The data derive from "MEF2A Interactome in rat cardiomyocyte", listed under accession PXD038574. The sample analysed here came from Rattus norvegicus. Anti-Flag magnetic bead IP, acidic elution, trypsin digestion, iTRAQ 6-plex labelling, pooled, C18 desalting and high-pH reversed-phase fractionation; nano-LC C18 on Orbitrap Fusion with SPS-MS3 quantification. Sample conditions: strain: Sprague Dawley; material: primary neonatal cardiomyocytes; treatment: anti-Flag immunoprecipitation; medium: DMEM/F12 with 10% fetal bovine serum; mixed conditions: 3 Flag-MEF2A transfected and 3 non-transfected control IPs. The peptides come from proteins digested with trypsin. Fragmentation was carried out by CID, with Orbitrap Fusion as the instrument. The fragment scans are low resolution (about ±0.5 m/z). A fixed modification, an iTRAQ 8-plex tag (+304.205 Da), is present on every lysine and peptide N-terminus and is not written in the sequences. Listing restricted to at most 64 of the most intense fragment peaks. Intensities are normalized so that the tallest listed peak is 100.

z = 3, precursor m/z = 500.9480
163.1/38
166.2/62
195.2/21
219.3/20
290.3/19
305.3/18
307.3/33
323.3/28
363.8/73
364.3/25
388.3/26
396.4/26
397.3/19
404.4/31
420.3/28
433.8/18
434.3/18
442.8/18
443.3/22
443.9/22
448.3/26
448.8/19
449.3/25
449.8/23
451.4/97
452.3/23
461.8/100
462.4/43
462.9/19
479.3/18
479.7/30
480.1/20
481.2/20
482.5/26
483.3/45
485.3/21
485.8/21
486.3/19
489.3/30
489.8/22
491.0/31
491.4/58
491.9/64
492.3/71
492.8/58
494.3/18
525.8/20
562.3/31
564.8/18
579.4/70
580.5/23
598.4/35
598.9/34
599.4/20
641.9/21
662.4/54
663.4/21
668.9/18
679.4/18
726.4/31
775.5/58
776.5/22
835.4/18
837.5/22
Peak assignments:
y2^2 290.3
y3^2 363.8
b4^2 388.3
b1 404.4
y4^2 420.3
y1-17 434.3
y1 451.4
y1 isotope 452.3
b5^2 461.8
b6^2 525.8
y2 579.4
y2 isotope 580.5
b3 662.4
b3 isotope 663.4
y3 726.4
b4 775.5
b4 isotope 776.5
Peptide matches:
#1 VEEIM[Oxidation]QK (99%)
PTMs: oxidation on M5
Chemical formula: C51[13C]14H113N15[15N]2O20S
Calculated monoisotopic mass: 1499.8479 Da
Error: -17.1 ppm
Intensity explained: 35%
Bond coverage: 5 of 6
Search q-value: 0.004
Protein match: Protein phosphatase 1B (Ppm1b, P35815)
Taxon: Rattus norvegicus
Order not fixed by the main ion series: none